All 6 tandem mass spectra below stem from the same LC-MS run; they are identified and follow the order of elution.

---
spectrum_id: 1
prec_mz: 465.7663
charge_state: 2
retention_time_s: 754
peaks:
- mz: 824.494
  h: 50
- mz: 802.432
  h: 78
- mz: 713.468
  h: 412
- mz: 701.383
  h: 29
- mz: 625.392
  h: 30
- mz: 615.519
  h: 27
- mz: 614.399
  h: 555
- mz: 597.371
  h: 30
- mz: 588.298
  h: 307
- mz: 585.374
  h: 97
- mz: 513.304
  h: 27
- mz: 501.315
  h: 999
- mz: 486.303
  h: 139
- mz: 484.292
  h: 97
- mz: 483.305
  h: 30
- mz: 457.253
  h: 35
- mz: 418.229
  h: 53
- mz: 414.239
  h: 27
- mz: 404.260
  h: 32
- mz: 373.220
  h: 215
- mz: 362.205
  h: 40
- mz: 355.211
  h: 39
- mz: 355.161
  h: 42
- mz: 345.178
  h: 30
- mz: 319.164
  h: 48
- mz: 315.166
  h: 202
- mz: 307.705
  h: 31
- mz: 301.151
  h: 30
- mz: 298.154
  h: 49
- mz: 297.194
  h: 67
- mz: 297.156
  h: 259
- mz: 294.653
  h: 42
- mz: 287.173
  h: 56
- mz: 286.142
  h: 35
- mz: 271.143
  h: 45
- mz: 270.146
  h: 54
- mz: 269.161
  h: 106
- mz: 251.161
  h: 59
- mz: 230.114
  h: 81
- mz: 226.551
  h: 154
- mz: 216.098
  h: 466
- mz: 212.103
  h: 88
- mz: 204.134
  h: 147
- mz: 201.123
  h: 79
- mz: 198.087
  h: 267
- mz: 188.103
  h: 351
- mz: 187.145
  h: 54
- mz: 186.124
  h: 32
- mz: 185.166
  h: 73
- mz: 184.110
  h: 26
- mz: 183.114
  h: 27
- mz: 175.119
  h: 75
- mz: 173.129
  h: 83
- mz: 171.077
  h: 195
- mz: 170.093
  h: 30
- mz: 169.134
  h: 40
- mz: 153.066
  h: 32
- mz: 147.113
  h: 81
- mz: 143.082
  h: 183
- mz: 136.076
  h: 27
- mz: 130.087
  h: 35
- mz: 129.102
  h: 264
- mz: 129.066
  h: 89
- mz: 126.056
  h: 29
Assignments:
129.102,y1-H2O
204.134,y2
147.113,y1
802.432,y8
418.229,y4
319.164,y3
130.087,y1-NH3
457.253,precursor-NH3²⁺
186.124,b2
301.151,b3
414.239,b4
513.304,b5
Top candidate: KGDIVVDGK
ID confidence: high
Error: -0.2 ppm
Cleavages seen: 8 of 8
Neutral mass: 929.518 Da
Order not shown by the fragments: none
Likely co-fragmented peptide: AGTLPEQSK (2+, m/z 465.75): b2 129.066, b3 230.114, y3 362.205, y5 588.298, y6 701.383

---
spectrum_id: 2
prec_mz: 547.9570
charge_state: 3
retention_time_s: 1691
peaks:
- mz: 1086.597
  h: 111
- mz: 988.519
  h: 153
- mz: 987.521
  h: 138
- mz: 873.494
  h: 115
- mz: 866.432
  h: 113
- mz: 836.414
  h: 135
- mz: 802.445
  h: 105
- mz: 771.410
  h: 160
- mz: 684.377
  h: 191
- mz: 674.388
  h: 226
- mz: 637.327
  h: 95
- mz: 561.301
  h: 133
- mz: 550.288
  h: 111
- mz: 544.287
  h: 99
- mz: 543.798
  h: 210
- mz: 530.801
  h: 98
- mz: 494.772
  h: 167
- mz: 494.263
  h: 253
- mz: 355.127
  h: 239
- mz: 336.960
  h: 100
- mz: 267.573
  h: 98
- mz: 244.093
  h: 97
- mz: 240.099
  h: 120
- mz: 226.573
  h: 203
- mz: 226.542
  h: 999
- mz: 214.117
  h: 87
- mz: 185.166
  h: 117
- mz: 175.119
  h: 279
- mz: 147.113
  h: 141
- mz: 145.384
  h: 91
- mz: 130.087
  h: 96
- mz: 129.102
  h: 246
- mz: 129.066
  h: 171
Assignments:
175.119,y1
494.263,y8²⁺
355.127,b3-NH3
674.388,y5
543.798,y9²⁺
988.519,y8 M+1
987.521,y8
561.301,y4
873.494,y7
1086.597,y9
802.445,y6
244.093,b2
637.327,b6-H2O
Top candidate: QDQALVNAQLEKER
ID confidence: very high
Error: +0.6 ppm
Cleavages seen: 8 of 13
Neutral mass: 1640.849 Da
Order not shown by the fragments: Q1-D2, Q3-L5, E11-E13

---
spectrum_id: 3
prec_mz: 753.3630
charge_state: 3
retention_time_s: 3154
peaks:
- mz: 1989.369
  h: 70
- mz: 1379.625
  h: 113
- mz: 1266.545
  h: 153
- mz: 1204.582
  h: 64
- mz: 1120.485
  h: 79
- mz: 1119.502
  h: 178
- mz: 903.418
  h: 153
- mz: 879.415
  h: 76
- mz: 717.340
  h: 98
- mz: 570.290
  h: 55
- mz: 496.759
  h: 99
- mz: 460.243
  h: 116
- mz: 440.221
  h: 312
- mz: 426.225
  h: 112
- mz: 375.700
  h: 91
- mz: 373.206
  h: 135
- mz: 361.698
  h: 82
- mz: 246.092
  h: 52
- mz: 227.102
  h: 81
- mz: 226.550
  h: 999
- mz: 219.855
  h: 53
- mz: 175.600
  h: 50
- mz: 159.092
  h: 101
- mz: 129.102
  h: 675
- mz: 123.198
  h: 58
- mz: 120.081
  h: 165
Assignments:
129.102,a2
440.221,b8²⁺
1119.502,y9
120.081,immonium F
1266.545,y10
903.418,y7
373.206,y3
460.243,y4
1379.625,y11
159.092,immonium W
496.759,b9²⁺
717.340,y6
375.700,b7²⁺
227.102,internal-PE
879.415,b8
570.290,b10²⁺
Top candidate: GVKEAQHELFSEWEQSPEK
ID confidence: high
Error: +0.9 ppm
Cleavages seen: 8 of 18
Neutral mass: 2257.067 Da
Order not shown by the fragments: G1-H7, S11-E12, E14-Q15, P17-K19

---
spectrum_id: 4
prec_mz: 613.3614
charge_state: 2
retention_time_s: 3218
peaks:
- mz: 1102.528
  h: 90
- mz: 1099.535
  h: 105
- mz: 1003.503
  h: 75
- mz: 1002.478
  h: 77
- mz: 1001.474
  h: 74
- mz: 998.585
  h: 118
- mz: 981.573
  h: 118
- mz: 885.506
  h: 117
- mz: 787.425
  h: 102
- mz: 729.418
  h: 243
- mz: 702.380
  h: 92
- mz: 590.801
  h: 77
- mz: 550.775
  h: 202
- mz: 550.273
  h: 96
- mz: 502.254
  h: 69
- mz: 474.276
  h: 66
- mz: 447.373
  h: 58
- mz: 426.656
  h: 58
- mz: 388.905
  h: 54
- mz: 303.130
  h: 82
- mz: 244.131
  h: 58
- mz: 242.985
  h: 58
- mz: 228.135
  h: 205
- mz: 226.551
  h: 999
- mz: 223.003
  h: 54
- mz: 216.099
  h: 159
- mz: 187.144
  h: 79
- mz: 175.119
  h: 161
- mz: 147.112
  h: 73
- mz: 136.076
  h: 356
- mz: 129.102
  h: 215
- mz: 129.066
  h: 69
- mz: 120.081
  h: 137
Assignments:
729.418,y7
129.102,y1-H2O
228.135,b2
981.573,y10-NH3
998.585,y10
885.506,y9
147.112,y1
502.254,y5-NH3
244.131,internal-TAA
Top candidate: VQLGVPLTAAEK
ID confidence: high
Error: +0.4 ppm
Cleavages seen: 4 of 11
Neutral mass: 1224.708 Da
Order not shown by the fragments: V1-Q2, G4-V5, P6-E11

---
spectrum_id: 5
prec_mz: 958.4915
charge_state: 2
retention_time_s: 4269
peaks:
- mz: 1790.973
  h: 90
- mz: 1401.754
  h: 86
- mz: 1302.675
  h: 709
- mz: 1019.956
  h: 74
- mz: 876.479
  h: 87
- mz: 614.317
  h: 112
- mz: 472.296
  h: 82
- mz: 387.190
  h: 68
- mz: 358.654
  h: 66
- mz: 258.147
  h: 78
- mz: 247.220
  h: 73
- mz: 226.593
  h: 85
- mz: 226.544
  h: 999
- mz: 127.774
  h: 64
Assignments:
1302.675,y11
614.317,b6
1401.754,y12
472.296,y4
258.147,b3
387.190,b4
Top candidate: SAVEQVPVDDYQLPLSR
ID confidence: high
Error: -0.1 ppm
Cleavages seen: 5 of 16
Neutral mass: 1914.968 Da
Order not shown by the fragments: S1-V3, P7-L13, P14-R17

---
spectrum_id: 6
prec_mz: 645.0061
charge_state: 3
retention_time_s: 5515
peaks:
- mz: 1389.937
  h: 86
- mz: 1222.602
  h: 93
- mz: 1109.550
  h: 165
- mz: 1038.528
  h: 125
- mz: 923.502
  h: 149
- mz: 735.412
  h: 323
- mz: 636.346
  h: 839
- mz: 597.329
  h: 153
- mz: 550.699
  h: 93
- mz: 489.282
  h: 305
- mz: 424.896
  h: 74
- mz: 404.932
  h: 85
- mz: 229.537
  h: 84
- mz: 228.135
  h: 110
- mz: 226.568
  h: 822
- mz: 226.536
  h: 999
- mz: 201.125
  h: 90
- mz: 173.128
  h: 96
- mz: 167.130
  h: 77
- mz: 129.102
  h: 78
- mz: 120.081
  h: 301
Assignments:
636.346,y5
735.412,y6
489.282,y4
120.081,immonium F
1109.550,y10
597.329,internal-PGLSEL
923.502,y8
1038.528,y9
228.135,b3
173.128,internal-LS-CO
201.125,internal-LS
Top candidate: AGVPGLSELADSTVFSQVR
ID confidence: high
Error: +0.6 ppm
Cleavages seen: 7 of 18
Neutral mass: 1931.996 Da
Order not shown by the fragments: A1-V3, P4-L9, S12-T13, S16-R19

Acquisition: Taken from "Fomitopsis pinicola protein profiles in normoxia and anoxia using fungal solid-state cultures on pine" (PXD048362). Sample organism: Fomitopsis pinicola. Shotgun proteomics compared the brown-rot fungus Fomitopsis pinicola grown in solid-state culture on pine wood under normoxia (air) and anoxia (nitrogen). The aim was to characterise the molecular changes, including wood-degrading enzymes, induced by each atmosphere. The protein sample was treated with trypsin for digestion. Source instrument: Orbitrap Exploris 480.